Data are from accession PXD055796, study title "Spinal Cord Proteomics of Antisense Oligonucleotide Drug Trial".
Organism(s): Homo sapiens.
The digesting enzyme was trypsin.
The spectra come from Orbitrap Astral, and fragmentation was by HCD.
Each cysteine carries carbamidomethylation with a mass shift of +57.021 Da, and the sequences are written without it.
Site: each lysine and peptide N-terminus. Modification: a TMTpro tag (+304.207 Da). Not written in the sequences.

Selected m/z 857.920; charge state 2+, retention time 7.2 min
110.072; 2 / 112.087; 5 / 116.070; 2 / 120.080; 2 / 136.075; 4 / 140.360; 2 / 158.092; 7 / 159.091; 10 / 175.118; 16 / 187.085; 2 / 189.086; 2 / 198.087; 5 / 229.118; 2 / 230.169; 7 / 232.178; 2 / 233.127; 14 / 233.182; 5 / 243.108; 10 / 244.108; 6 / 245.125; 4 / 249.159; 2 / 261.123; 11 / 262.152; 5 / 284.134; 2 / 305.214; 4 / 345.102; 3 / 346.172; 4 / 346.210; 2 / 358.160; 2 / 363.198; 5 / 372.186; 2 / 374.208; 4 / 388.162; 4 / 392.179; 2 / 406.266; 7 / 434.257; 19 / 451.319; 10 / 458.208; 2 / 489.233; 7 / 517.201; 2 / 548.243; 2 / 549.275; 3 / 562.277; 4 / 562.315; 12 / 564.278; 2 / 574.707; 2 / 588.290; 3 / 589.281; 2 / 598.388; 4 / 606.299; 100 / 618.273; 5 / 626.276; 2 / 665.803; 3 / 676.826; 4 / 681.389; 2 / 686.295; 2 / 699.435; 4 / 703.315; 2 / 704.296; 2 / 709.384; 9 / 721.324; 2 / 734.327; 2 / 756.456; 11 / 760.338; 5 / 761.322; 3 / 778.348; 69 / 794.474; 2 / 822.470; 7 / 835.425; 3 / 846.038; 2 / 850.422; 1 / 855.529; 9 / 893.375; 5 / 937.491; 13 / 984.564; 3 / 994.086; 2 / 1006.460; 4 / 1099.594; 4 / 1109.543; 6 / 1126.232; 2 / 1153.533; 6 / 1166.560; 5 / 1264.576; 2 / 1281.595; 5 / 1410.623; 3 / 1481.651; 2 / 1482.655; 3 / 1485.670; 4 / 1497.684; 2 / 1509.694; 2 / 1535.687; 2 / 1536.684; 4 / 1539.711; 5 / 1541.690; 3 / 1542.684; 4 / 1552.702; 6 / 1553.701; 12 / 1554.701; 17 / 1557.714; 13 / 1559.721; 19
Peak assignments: {"175.118": "y1", "262.152": "y2", "363.198": "y3", "549.275": "y4", "606.299": "y5", "721.324": "y6", "778.348": "y7", "893.375": "y8", "1006.460": "y9", "1153.533": "y10", "1281.595": "y11", "434.257": "b1", "562.315": "b2", "709.384": "b3", "822.470": "b4", "937.491": "b5", "1109.543": "b7", "1166.560": "b8", "158.092": "y1-NH3", "245.125": "y2-NH3", "346.172": "y3-NH3", "588.290": "y5-H2O", "703.315": "y6-H2O", "704.296": "y6-NH3", "760.338": "y7-H2O", "761.322": "y7-NH3", "406.266": "a1", "681.389": "a3", "794.474": "a4", "189.086": "TS internal", "229.118": "LD internal", "244.108": "GW internal", "345.102": "DGDG internal", "112.087": "imm(R-NH3)", "120.080": "imm(F)", "159.091": "imm(W)", "305.214": "cleaved tag"}
Putative IDs:
- EQFLDGDGWTSR, probability 99%
Elemental formula: C69[13C]7H112N18[15N]2O25 | Intensity explained: 57% | Backbone bonds with an ion: 11 of 11 | Protein: Calreticulin (CALR, P27797) | Position in protein: 25-36 | Species: Homo sapiens | Precursor neutral mass: 1713.825 Da